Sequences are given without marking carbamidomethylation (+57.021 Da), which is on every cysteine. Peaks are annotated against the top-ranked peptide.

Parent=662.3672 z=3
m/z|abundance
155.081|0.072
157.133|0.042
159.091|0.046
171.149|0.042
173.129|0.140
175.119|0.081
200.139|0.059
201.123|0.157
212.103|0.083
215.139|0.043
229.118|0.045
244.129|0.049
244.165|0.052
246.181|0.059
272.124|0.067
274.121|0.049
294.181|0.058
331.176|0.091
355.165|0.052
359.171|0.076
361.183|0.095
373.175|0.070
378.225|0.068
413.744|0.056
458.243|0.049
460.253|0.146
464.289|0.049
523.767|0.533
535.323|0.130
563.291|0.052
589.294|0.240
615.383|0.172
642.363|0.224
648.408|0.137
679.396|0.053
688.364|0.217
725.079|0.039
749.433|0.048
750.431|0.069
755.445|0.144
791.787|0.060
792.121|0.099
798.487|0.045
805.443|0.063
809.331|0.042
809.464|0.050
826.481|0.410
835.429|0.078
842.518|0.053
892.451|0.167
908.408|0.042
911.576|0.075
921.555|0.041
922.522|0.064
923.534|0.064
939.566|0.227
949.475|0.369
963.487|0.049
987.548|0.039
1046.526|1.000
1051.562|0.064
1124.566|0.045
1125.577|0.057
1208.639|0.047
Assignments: 155.081 [int(PG)], 175.119 [y1], 201.123 [int(VE-28)], 212.103 [int(PGG)], 229.118 [int(VE)], 294.181 [int(PPV)], 359.171 [int(PGGF)], 361.183 [y3], 378.225 [b7(2+)], 413.744 [b8(2+)], 458.243 [int(PGGFV)], 460.253 [y4], 464.289 [int(PPVGL)], 523.767 [y10(2+)], 535.323 [int(PPVGLA)], 589.294 [y5], 642.363 [b6], 688.364 [y6], 755.445 [b7], 798.487 [a8], 826.481 [b8], 835.429 [y7], 892.451 [y8], 911.576 [a9], 921.555 [b9-18], 939.566 [b9], 949.475 [y9], 1046.526 [y10]
Leading candidate: KYPPVGLALPGGFVEVGER - 99%
Modifications: none; Elemental formula: C93H145N23O25; Share of listed intensity explained: 68%; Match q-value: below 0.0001; Protein's organism: Aquifex aeolicus; Measured neutral mass: 1984.080 Da; Order not shown by the fragments: K1-G6, G17-E18

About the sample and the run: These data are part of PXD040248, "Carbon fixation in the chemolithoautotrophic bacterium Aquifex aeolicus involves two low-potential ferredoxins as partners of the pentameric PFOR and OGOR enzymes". The sample material stems from Aquifex aeolicus. The sample: strain: VF5; material: cells; medium: SME mineral medium with thiosulfate under H2/CO2; time: late exponential phase; extract: total protein extract (5% SDS), S-Trap digestion. Cleaved with trypsin. Which instrument and fragmentation? Q Exactive and HCD.